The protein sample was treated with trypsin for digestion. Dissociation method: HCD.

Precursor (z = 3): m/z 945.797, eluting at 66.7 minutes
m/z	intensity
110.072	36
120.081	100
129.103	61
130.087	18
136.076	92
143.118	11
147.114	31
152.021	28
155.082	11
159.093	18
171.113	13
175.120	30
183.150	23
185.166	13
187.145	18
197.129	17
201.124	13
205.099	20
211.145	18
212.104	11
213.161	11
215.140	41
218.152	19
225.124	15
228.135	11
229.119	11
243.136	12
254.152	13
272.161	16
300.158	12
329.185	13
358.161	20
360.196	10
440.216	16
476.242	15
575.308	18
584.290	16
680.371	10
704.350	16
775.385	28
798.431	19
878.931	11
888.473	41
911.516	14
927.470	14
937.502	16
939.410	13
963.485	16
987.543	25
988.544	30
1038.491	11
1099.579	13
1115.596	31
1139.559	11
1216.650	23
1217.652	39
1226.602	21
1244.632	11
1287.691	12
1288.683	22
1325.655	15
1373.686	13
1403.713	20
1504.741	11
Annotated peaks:
175.12: y1
584.29: y5
798.43: y7
911.52: y8
1115.60: y10
1244.63: y11
1373.69: y12
963.49: y17++
171.11: b2
272.16: b3
254.15: b3-H2O
143.12: a2
358.16: DIE internal
440.22: PNID internal
110.07: Imm-H
120.08: Imm-F
136.08: Imm-Y
Match: LGTMGEYGTPNIDIEEGFITITHNGR (0.75) or LGTMGEYGTPNIDIEEGFLTITHNGR (0.15)
I/L variants: identical fragment masses.
Observed mass: 2834.369 Da